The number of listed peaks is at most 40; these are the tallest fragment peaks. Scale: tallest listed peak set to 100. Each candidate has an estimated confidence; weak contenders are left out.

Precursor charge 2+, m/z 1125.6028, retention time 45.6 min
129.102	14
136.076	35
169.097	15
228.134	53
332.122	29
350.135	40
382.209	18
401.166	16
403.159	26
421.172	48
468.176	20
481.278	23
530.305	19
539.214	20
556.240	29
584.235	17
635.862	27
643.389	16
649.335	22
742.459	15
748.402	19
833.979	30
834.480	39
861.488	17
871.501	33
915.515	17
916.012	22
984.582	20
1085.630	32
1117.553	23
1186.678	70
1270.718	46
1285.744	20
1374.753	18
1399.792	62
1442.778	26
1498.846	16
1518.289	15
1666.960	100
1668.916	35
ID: EGYAYPAVNVTTIEVINGALR, 0.90
Modified residues: none
Formula: C101H160N26O32
Precursor error: +9.7 ppm
Intensity explained: 68%
Backbone bonds with an ion: 13 of 20
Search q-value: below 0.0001
Protein: Fructose-bisphosphate aldolase (Amuc_0721, B2UQ23)
Protein positions: 19-39
Protein's organism: Akkermansia muciniphila
Fragment assignments: immonium Y = 136.076, internal PA = 169.097, b_3-H2O = 332.122, b_3 = 350.135, internal PAVN = 382.209, b_4-H2O = 403.159, b_4 = 421.172, internal PAVNV = 481.278, y_5 = 530.305, a_5 = 556.240, b_5 = 584.235, y_6 = 643.389, y_7 = 742.459, y_16 2+ = 833.979, y_16 2+ M+1 = 834.480, y_8 = 871.501, y_17 2+ = 915.515, y_17 2+ M+1 = 916.012, y_9 = 984.582, y_10 = 1085.630, y_11 = 1186.678, y_12 = 1285.744, y_13 = 1399.792, y_14 = 1498.846, y_16 = 1666.960
Likely co-fragmented peptide: GAVIGDDPVFSKNIASFTIGDPAQLLVNMKEK/3 at m/z 1125.60, with b_3 = 228.134, y_5 = 649.335, y_6 = 748.402, y_7 = 861.488, y_11 = 1270.718

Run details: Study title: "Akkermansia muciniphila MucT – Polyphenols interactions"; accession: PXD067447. Sample species: Akkermansia muciniphila ATCC BAA-835. Experimental condition: strain: MucT (ATCC BAA-835); material: cells; medium: basal medium; treatment: vehicle control; time: 12 h. The sample was digested using trypsin. Instrument: Orbitrap Exploris 480; fragmentation: HCD.